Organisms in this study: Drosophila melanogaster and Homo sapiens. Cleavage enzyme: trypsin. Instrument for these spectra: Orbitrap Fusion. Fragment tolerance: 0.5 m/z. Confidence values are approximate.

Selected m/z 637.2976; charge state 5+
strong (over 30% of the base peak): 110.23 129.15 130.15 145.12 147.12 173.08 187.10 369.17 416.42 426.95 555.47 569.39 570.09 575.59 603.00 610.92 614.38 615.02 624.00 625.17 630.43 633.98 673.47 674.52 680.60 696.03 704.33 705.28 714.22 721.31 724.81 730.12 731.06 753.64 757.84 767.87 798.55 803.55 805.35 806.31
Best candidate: DGDDDEKHMTEADQHLVHQEARPPGVGAK, probability 99%
Mods: none; Molecular formula: C131H204N42O49S; Monoisotopic mass: 3181.4483 Da; Mass error: +1.0 ppm; Backbone bonds with an ion: 6 of 28; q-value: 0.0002; Protein's organism: Drosophila melanogaster; Observed mass: 3181.452 Da
Fragment matches:
110.23 immonium H
129.15 y1-H2O
145.12 a2
147.12 y1
173.08 b2
575.59 y16+++ or b15+++
633.98 parent-H2O^5
680.60 y19+++
714.22 y20+++
730.12 y14++
798.55 y15++